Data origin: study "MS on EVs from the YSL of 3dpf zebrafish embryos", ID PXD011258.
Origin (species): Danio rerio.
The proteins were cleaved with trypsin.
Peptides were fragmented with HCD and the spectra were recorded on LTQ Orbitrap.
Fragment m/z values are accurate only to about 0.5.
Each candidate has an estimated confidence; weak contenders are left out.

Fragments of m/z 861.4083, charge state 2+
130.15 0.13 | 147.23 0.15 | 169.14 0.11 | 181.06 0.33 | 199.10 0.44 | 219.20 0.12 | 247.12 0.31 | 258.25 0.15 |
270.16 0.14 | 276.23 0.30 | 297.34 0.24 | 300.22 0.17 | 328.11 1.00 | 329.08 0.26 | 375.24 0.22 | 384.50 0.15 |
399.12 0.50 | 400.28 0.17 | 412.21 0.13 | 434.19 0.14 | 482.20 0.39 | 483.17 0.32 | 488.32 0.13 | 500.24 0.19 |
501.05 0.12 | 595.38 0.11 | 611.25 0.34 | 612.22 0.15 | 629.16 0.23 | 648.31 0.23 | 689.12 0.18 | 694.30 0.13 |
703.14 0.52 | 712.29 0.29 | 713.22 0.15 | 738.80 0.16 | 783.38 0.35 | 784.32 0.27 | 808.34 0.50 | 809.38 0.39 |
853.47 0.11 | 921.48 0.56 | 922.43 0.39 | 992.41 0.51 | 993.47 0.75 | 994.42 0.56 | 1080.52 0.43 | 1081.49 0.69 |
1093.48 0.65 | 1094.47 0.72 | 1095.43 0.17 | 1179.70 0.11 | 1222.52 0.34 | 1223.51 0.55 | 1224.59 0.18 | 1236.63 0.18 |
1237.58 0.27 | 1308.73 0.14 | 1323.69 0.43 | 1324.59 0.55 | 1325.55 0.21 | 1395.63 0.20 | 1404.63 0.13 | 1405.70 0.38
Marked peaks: 147.23 y1, 181.06 b2-H2O, 199.10 b2, 276.23 y2, 300.22 a3, 328.11 b3, 375.24 y3, 399.12 b4, 400.28 b4 iso1, 482.20 b5-H2O, 488.32 y4, 500.24 b5, 611.25 b6-H2O, 612.22 b6-H2O iso1, 629.16 b6, 648.31 y5, 712.29 b7-H2O, 713.22 b7-H2O iso1, 808.34 y6, 921.48 y7, 922.43 y7 iso1, 992.41 y8, 1093.48 y9, 1222.52 y10, 1323.69 y11
Ranking:
  [Acetyl]-VGEATETALC[Carbamidomethyl]C[Carbamidomethyl]LVEK | 80%
Neutral mass: 1720.802 Da